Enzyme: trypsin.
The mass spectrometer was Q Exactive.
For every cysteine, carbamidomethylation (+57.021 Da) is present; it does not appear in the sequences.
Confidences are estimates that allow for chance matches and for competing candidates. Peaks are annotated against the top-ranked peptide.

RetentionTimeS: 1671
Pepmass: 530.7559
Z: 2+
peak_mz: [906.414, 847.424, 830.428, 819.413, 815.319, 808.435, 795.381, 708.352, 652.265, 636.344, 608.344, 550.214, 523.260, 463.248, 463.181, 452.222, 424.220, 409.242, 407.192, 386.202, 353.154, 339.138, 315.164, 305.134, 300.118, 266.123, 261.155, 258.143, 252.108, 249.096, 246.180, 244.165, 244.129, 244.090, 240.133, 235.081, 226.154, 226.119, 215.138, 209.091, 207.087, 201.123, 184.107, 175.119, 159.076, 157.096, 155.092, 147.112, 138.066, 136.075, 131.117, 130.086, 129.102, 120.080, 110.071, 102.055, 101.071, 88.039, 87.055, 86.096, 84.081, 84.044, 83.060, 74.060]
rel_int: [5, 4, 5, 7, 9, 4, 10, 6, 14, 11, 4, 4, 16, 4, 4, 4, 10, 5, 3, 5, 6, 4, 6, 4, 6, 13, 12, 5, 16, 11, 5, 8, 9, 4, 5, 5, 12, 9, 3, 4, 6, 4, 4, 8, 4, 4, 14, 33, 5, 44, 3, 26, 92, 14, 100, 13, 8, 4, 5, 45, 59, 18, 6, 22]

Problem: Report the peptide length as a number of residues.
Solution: Residue count: 9.

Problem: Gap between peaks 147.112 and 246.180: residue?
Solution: Observed 99.068, residue mass 99.068, matched to valine (V).

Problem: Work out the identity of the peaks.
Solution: 84.044 = Q-NH3 immonium | 84.081 = K-NH3 immonium | 88.039 = D immonium | 101.071 = Q immonium | 110.071 = H immonium | 129.102 = y1-H2O | 130.086 = y1-NH3 | 136.075 = Y immonium | 147.112 = y1 | 246.180 = y2 | 249.096 = b2-NH3 | 266.123 = b2 | 300.118 = int(PSD) | 353.154 = b3 | 409.242 = y3 | 463.181 = int(PSDY) | 652.265 = b6 | 708.352 = y6 | 795.381 = y7 | 815.319 = b7 | 906.414 = y8-NH3

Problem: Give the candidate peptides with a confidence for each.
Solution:
1) HQSPSDYVK (confidence 99%)

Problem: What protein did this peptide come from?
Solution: Solute carrier family 12 member 9 (MEDL_60315, A0A8S3UWA3), residues 717 to 725.

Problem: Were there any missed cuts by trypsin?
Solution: No missed cleavages.